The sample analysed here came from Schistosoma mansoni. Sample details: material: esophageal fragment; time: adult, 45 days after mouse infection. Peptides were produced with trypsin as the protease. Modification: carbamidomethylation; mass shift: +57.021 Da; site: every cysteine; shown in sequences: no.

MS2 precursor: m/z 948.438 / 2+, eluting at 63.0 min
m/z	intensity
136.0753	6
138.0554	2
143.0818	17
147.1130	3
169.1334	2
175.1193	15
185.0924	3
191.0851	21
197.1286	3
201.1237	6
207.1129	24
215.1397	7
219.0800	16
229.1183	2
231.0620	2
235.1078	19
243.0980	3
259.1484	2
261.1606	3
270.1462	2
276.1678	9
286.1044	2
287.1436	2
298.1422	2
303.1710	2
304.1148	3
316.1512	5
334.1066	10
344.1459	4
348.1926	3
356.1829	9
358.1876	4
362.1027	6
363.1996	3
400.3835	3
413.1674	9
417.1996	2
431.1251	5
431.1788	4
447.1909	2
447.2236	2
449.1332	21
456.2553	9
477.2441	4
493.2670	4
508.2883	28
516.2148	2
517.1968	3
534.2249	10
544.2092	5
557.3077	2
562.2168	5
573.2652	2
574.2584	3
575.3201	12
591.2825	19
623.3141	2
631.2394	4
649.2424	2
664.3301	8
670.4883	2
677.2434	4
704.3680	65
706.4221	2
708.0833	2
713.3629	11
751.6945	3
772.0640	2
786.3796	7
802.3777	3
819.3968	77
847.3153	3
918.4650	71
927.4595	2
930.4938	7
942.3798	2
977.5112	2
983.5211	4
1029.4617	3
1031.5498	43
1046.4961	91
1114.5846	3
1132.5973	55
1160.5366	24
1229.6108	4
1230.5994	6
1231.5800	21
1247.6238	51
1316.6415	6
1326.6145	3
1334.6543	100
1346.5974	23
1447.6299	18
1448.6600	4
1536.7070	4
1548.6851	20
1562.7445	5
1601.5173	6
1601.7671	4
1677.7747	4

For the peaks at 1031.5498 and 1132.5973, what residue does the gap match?
Spacing 101.0475 -> threonine (T), residue mass 101.0477.

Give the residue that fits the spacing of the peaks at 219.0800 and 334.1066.
Observed 115.0266, residue mass 115.0269, matched to aspartate (D).

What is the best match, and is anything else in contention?
* SMDDLSDTLVDLNNSTR (prob. 0.99)

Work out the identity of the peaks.
175.1193 y1 | 276.1678 y2 | 363.1996 y3 | 477.2441 y4 | 591.2825 y5 | 704.3680 y6 | 819.3968 y7 | 918.4650 y8 | 1031.5498 y9 | 1132.5973 y10 | 1247.6238 y11 | 1334.6543 y12 | 219.0800 b2 | 334.1066 b3 | 449.1332 b4 | 562.2168 b5 | 574.2584 y5-17 | 802.3777 y7-17 | 1114.5846 y10-18 | 1229.6108 y11-18 | 1230.5994 y11-17 | 1316.6415 y12-18 | 431.1251 b4-18 | 544.2092 b5-18 | 631.2394 b6-18 | 847.3153 b8-18 | 191.0851 a2 | 534.2249 a5 | 197.1286 internal TL-18 | 201.1237 internal LS | 215.1397 internal TL | 229.1183 internal DL | 231.0620 internal DD | 286.1044 internal SDT-18 | 298.1422 internal DLS-18 | 304.1148 internal SDT | 316.1512 internal DLS | 344.1459 internal DDL | 362.1027 internal MDD | 417.1996 internal LSDT | 431.1788 internal DDLS

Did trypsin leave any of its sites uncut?
Missed sites: 0.